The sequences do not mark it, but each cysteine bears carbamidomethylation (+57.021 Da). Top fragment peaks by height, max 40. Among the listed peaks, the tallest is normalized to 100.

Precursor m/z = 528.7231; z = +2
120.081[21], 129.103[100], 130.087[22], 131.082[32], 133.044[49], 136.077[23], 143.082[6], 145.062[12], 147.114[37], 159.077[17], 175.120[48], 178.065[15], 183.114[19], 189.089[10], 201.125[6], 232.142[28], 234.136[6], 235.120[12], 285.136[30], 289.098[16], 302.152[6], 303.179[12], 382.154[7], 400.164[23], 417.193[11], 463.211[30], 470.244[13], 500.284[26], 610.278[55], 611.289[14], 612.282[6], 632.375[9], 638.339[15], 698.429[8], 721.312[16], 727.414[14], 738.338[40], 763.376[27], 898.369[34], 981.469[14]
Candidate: SACQFCQR
Assignment confidence: confident
Other candidates: none found
Modifications: only the fixed ones; Elemental formula: C41H65N15O14S2; Intensity explained: 40%; Neutral mass: 1055.432 Da; Order taken from the database: S1-A2
Labelled peaks: y4 at 610.278; imm. C(cam) at 133.044; y1 at 175.120; y5 at 738.338; y6 at 898.369; a2 at 131.082; y3 at 463.211; imm. F at 120.081; b2 at 159.077; y5-NH3 at 721.312; y2 at 303.179

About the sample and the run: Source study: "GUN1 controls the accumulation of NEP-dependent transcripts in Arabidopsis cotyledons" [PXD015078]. The sample comes from Arabidopsis thaliana. The enzyme used for digestion was trypsin. The instrument used was Q Exactive.